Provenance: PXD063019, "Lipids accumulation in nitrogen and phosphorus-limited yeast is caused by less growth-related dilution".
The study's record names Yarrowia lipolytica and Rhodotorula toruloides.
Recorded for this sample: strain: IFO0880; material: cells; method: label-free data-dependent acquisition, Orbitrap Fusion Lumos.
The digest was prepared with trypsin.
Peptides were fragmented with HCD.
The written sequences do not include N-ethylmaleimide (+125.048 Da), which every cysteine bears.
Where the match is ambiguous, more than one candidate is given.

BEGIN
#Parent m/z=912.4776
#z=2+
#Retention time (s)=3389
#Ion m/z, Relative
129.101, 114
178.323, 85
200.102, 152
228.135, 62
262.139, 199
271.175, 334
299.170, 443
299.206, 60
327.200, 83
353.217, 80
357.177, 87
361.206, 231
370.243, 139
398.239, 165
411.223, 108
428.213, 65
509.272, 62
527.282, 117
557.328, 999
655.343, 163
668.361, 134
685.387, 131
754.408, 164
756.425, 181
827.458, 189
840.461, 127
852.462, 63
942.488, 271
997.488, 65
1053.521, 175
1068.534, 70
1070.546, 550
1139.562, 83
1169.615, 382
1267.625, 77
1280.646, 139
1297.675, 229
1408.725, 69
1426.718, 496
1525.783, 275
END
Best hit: AAGVVQ(+0.98)QVQDAAQPVVDK [99%]
Chemical formula: C78H130N22O28 | Calculated monoisotopic mass: 1822.9425 Da | Backbone bonds with an ion: 13 of 17 | From protein: BY PROTMAP: gi|342319280|gb|EGU11229.1| Serine/arginine repetitive matrix protein 2 [Rhodotorula glutinis ATCC 204091] (FGENESH: predicted gene_1.830, A0A0K3C5K5) | Protein positions: 61-78
Explained peaks:
129.101 → y1-18
200.102 → b3
228.135 → int. QV
262.139 → y2
271.175 → a4
299.170 → b4
327.200 → int. AGVV
357.177 → int. VQ(+0.98)Q
361.206 → y3
370.243 → a5
398.239 → b5
411.223 → int. PVVD
509.272 → b6-18
527.282 → b6
557.328 → y5
655.343 → b7
668.361 → y6-17
685.387 → y6
754.408 → b8
756.425 → y7
827.458 → y8
942.488 → y9
997.488 → b10
1053.521 → y10-17
1068.534 → b11
1070.546 → y10
1139.562 → b12
1169.615 → y11
1267.625 → b13
1280.646 → y12-17
1297.675 → y12
1426.718 → y13
1525.783 → y14